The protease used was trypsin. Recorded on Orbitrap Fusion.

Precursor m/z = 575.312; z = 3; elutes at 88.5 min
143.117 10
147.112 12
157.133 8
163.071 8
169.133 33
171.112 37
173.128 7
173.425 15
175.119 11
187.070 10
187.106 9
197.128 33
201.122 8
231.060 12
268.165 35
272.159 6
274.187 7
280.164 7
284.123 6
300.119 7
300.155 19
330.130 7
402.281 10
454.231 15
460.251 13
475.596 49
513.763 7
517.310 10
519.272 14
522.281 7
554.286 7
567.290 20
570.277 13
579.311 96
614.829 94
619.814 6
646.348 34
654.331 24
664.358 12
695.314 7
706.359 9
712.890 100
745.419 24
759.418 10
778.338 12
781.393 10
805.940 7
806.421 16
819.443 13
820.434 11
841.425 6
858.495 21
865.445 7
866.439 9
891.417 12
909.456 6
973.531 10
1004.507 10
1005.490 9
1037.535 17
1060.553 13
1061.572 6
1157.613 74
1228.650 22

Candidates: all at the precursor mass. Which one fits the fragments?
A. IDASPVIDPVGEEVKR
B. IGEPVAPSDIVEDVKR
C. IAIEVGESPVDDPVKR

B, peptide IGEPVAPSDIVEDVKR. Count of matched b and y ions: 4 for A, 16 for B and 2 for C.

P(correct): 99%
Explained peaks: y1 (175.12); y3 (402.28); y4 (517.31); y5 (646.35); y6 (745.42); y7 (858.50); y8 (973.53); y9 (1060.55); y10 (1157.61); y10^2 (579.31); y11 (1228.65); y11^2 (614.83); y13^2 (712.89); y13^3 (475.60); b2 (171.11); b3 (300.16); b7 (664.36); a2 (143.12); a3 (272.16); int(PV-28) (169.13); int(GE) (187.07); int(PV) (197.13); int(PVA) (268.17); int(GEP) (284.12); int(PSD) (300.12)